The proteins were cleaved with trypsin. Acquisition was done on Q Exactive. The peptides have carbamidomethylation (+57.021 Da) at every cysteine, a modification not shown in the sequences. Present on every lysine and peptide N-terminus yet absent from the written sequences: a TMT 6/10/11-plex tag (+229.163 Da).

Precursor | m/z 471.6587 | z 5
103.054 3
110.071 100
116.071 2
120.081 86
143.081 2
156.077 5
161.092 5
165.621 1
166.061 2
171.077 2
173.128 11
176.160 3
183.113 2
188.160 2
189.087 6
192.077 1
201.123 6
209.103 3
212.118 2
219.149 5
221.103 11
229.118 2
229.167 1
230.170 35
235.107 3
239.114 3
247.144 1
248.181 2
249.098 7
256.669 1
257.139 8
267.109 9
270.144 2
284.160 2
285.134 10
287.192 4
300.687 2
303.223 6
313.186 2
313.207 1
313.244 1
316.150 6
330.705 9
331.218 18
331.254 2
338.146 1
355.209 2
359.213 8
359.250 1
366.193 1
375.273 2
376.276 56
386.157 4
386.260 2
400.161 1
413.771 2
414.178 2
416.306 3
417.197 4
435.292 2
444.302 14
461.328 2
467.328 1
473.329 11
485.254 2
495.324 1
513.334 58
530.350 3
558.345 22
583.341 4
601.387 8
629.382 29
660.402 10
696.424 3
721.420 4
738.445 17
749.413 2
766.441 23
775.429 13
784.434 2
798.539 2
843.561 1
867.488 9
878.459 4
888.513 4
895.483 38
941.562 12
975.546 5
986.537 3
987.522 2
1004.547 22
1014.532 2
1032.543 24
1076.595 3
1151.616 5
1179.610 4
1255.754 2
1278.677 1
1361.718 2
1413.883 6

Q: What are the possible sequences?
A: TLNAHEHFVTSLDFHK
Confidence: almost certain

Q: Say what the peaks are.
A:
mz,ion
110.071,immonium H
120.081,immonium F
161.092,int TS-CO
171.077,int TS-H2O
173.128,int VT-CO
183.113,int VT-H2O
189.087,int TS
201.123,int VT
209.103,int AH
219.149,int FV-CO
229.118,int LD
230.170,whole tag
239.114,int HE-CO
247.144,int FV
249.098,int HE-H2O
257.139,int HF-CO
267.109,int HE
285.134,int HF
303.223,a1+
316.150,int SLD
330.705,y3++
331.218,b1+
338.146,int AHE
359.250,y1-NH3+
376.276,y1+
400.161,int DFH
414.178,int EHF
416.306,a2+
417.197,int TSLD
444.302,b2+
485.254,int HFVT
495.324,y2-H2O+
513.334,y2+
530.350,a3+
558.345,b3+
601.387,a4+
629.382,b4+
660.402,y3+
738.445,a5+
749.413,b5-NH3+
766.441,b5+
775.429,y4+
867.488,a6+
878.459,b6-NH3+
888.513,y5+
895.483,b6+
975.546,y6+
1004.547,a7+
1014.532,b7-H2O+
1032.543,b7+
1076.595,y7+
1151.616,a8+
1179.610,b8+
1278.677,b9+
1361.718,b10-H2O+

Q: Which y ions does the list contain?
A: y1, y2, y3, y4, y5, y6 and y7.

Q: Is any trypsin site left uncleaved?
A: It has none.